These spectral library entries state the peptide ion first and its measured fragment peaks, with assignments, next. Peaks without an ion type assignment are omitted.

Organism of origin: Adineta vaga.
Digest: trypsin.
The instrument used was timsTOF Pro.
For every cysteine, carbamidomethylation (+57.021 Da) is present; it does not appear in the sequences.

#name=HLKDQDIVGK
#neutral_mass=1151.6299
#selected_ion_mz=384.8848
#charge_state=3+
|Mass|Height|ion|
|-----|-----|-----|
|204.135|0.07|y(2)|
|223.156|0.17|a(2)|
|251.150|0.29|b(2)|
|303.202|0.28|y(3)|
|359.122|0.11|internal DQD|
|379.246|0.05|b(3)|
|416.290|0.07|y(4)|
|472.204|0.09|internal DQDI|
|476.263|0.25|b(4)-H2O|
|487.217|0.17|internal KDQD|
|494.273|0.30|b(4)|
|531.314|0.18|y(5)|
|594.337|0.05|a(5)|
|605.307|0.16|b(5)-NH3|
|622.336|0.14|b(5)|
|642.349|0.07|y(6)-NH3|
|659.376|0.05|y(6)|
|709.365|0.07|a(6)|
|719.334|0.31|b(6)-H2O|
|720.332|0.38|b(6)-NH3|
|737.359|1.00|b(6)|
|774.402|0.17|y(7)|
|822.448|0.39|a(7)|
|832.418|0.11|b(7)-H2O|
|850.440|0.21|b(7)|
|902.491|0.07|y(8)|
$$$$
How sure: 99%